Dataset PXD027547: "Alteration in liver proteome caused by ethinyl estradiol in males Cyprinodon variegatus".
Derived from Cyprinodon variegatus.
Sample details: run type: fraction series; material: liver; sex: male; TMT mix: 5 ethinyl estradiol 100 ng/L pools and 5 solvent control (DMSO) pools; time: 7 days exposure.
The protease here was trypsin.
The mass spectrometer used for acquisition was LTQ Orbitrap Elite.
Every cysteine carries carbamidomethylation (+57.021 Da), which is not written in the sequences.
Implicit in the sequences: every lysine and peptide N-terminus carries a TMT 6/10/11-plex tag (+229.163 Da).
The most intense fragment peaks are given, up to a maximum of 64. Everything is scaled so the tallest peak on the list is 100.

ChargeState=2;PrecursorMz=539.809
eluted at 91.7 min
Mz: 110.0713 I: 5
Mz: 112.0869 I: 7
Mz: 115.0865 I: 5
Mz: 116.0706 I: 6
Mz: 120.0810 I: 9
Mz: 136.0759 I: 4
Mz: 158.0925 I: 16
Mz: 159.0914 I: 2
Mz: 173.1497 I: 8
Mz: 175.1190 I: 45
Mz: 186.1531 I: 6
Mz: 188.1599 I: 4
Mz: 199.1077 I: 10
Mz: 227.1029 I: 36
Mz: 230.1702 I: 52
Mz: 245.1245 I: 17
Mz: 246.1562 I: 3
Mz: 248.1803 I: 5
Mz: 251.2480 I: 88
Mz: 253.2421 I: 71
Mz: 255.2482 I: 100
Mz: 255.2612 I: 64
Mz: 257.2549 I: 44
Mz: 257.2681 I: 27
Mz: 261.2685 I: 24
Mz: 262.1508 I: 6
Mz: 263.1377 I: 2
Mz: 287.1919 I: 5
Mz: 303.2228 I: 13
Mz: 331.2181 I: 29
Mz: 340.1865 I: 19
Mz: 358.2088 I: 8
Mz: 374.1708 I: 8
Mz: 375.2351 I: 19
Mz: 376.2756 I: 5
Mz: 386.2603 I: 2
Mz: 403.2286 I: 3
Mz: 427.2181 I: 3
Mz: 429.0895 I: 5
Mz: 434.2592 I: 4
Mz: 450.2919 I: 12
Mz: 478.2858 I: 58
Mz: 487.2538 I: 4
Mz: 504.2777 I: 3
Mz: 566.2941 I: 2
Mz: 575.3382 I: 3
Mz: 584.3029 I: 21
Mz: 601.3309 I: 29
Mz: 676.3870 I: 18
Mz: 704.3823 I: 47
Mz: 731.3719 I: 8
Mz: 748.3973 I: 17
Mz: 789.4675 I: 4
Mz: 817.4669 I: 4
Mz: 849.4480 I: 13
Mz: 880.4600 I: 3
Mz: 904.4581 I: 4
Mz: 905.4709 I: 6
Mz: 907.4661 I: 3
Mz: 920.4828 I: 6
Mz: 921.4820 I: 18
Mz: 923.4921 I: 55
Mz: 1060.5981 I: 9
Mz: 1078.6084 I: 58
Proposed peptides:
#1 TFPELSR (99%)
Formula: C46[13C]4H80N11[15N]O14; Share of listed intensity explained: 45%; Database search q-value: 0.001
Matched peaks:
- 175.1190: y1
- 262.1508: y2
- 375.2351: y3
- 504.2777: y4
- 601.3309: y5
- 748.3973: y6
- 331.2181: b1
- 478.2858: b2
- 575.3382: b3
- 704.3823: b4
- 817.4669: b5
- 158.0925: y1-NH3
- 245.1245: y2-NH3
- 358.2088: y3-NH3
- 487.2538: y4-NH3
- 584.3029: y5-NH3
- 731.3719: y6-NH3
- 303.2228: a1
- 450.2919: a2
- 676.3870: a4
- 789.4675: a5
- 1078.6084: precursor
- 340.1865: internal-PEL
- 374.1708: internal-FPE
- 427.2181: internal-PELS
- 112.0869: imm R-NH3
- 120.0810: imm F
- 230.1702: tag ion